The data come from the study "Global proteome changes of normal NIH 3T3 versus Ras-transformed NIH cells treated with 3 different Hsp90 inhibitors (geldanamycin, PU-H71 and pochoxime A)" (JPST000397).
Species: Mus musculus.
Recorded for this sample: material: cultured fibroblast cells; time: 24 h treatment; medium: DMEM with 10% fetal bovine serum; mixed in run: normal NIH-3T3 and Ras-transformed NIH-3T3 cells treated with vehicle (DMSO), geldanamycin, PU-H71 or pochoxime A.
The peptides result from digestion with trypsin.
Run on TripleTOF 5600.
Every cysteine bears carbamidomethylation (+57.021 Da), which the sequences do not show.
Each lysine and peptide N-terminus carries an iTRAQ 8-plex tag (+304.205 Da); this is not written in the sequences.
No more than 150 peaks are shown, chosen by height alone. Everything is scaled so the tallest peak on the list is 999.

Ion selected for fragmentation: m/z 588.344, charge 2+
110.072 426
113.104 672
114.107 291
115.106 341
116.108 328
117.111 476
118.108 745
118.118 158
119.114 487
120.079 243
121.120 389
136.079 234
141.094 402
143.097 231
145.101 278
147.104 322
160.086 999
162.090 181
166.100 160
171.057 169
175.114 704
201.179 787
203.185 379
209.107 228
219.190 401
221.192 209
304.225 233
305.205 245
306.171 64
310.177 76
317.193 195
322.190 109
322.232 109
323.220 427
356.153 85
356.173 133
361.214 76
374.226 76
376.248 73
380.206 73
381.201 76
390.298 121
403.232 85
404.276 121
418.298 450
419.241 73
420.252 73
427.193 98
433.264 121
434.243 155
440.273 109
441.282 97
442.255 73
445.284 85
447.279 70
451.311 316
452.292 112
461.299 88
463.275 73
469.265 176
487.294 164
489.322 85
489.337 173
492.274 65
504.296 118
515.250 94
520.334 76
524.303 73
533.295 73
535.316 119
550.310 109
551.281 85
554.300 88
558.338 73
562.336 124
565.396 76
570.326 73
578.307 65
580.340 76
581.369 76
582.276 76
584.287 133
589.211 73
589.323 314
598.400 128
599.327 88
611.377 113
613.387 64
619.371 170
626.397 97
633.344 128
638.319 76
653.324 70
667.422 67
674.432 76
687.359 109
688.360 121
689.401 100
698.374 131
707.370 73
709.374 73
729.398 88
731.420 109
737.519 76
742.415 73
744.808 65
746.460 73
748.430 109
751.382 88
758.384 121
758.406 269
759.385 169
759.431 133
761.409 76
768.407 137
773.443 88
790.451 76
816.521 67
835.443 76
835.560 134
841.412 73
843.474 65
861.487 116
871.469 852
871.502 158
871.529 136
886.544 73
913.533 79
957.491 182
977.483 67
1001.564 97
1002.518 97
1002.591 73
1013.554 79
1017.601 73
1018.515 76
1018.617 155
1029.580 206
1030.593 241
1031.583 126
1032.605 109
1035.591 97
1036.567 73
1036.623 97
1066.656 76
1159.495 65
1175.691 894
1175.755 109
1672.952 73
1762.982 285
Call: IAHFLDR
Conf.: fairly confident, 90%
Modified residues: only the fixed ones; Formula: C47[13C]7H86N15[15N]O13; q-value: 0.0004; Neutral mass: 1174.673 Da; Residues whose order the peaks leave open: none
Fragment assignments: 1175.69 parent | 118.11 reporter ion | 113.10 reporter ion | 119.11 reporter ion | 117.11 reporter ion | 418.30 b1 | 110.07 imm(H) | 121.12 reporter ion | 115.11 reporter ion | 116.11 reporter ion | 114.11 reporter ion | 489.34 b2 | 118.12 reporter ion | 598.40 a3 | 390.30 a1 | 758.38 y6 | 550.31 y4 | 687.36 y5 | 626.40 b3 | 1001.56 b6 | 403.23 y3 | 886.54 b5